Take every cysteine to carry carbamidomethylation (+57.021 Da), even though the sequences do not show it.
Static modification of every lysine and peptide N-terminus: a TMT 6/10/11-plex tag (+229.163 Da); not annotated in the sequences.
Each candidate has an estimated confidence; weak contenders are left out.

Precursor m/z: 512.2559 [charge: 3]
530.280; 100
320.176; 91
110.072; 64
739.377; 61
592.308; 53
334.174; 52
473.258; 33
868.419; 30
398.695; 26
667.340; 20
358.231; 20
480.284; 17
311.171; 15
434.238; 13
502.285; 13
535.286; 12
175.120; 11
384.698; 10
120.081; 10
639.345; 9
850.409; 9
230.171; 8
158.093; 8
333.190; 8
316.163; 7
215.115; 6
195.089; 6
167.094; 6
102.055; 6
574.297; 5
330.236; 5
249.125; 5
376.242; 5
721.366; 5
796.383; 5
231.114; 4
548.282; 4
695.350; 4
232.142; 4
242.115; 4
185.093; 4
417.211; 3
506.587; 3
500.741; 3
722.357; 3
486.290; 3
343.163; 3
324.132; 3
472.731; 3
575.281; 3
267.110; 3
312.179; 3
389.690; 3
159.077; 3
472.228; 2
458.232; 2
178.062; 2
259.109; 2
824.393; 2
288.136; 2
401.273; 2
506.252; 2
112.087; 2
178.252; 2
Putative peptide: QN[Deamidated]GHEFGTTTGR
Conf.: high, 98%
Chemical formula: C61[13C]4H100N19[15N]O23; Monoisotopic mass: 1533.7375 Da; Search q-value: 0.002; Protein: Adenylosuccinate synthetase (purA, B8G0I5); Residues: 291-302; Taxon: Desulfitobacterium hafniense; Precursor neutral mass: 1533.746 Da; Residues whose order the peaks leave open: none
Fragment matches: 530.28 b3, 110.07 Imm-H, 739.38 y7, 592.31 y6, 334.17 b4++, 473.26 b2, 868.42 y8, 398.70 b5++, 667.34 b4, 358.23 b1, 434.24 y4, 502.29 a3, 535.29 y5, 175.12 y1, 120.08 Imm-F, 639.35 a4, 850.41 y8-H2O, 230.17 tag ion, 158.09 y1-NH3, 333.19 y3, 316.16 y3-NH3, 215.12 y2-NH3, 195.09 int GH, 167.09 int GH-CO, 102.06 Imm-E, 574.30 y6-H2O, 330.24 a1, 721.37 y7-H2O, 796.38 b5, 232.14 y2, 417.21 y4-NH3, 506.59 precursor-H2O+++ isotope, 500.74 b7++, 722.36 y7-NH3, 324.13 int GHE, 472.73 b6++ isotope, 575.28 y6-NH3, 267.11 int HE, 389.69 b5-H2O++, 159.08 int GT, 472.23 b6++, 506.25 precursor-H2O+++, 112.09 Imm-R-NH3

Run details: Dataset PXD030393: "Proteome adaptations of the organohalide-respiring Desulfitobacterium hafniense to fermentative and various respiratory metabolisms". The sample was taken from Desulfitobacterium hafniense DCB-2. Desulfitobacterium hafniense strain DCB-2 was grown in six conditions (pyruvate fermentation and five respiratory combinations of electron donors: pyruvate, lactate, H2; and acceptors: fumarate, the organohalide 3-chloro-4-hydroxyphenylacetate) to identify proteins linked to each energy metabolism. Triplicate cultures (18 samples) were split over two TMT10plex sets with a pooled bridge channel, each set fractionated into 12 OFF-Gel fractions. Experimental condition: strain: DCB-2; material: cells; extract: OFF-Gel peptide fraction; fraction: 05. The peptides result from digestion with trypsin. For these measurements the instrument was Orbitrap Fusion Lumos and fragmentation was done by HCD.